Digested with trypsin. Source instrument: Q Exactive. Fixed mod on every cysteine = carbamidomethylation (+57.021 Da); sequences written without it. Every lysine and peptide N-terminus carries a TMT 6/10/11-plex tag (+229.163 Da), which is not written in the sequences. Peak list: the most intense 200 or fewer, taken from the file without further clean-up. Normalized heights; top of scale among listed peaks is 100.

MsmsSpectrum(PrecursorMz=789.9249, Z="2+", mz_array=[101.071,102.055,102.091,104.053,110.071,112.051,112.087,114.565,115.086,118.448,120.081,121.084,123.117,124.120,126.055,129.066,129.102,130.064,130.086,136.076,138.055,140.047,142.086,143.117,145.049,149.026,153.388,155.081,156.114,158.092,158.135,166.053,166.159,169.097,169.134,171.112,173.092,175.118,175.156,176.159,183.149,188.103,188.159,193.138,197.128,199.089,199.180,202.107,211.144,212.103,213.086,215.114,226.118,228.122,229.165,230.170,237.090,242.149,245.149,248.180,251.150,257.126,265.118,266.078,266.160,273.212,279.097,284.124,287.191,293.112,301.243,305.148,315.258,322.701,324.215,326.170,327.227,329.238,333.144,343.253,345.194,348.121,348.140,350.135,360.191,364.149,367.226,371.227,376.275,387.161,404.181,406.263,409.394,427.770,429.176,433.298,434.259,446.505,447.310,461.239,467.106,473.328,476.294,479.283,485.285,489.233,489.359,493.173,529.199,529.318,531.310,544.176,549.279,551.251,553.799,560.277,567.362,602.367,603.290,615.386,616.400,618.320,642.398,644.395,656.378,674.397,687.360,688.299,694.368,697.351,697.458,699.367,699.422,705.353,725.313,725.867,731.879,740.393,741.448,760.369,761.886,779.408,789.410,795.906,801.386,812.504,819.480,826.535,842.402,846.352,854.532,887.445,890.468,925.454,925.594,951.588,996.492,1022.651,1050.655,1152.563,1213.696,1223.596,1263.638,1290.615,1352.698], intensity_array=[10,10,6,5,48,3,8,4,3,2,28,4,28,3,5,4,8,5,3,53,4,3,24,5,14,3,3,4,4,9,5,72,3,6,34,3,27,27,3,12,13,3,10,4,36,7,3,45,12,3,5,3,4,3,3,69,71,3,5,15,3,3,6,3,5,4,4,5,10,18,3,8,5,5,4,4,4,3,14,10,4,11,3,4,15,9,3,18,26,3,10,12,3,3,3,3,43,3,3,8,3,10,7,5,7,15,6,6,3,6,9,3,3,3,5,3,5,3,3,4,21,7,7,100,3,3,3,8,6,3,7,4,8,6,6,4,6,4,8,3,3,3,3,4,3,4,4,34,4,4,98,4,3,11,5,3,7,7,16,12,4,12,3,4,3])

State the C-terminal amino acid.
That is methionine (M).

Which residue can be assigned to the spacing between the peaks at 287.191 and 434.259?
The gap comes to 147.068. The residue that fits is phenylalanine (F), residue mass 147.068.

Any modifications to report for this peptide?
Yes, the peptide carries oxidation on M12.

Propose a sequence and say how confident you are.
GFPLPLPVYEAM(ox)
Reliability: confident

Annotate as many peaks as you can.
{"102.055": "imm(E)", "104.053": "imm(M)", "120.081": "imm(F)", "121.084": "imm(F) 13C", "136.076": "imm(Y)", "166.053": "y1", "173.092": "y2-CH4SO", "230.170": "intact tag", "237.090": "y2", "287.191": "b1", "348.121": "y3-H2O", "360.191": "internal-PVY", "364.149": "internal-YEA", "406.263": "a2", "434.259": "b2", "489.233": "internal-PVYE", "529.199": "y4", "531.310": "b3", "616.400": "a4", "644.395": "b4", "699.367": "internal-PLPVYE", "725.313": "y6", "741.448": "b5", "826.535": "a6", "854.532": "b6", "951.588": "b7", "1022.651": "a8", "1050.655": "b8"}

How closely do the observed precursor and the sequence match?
The calculated value is m/z 789.9256, and the resulting error is -0.9 ppm.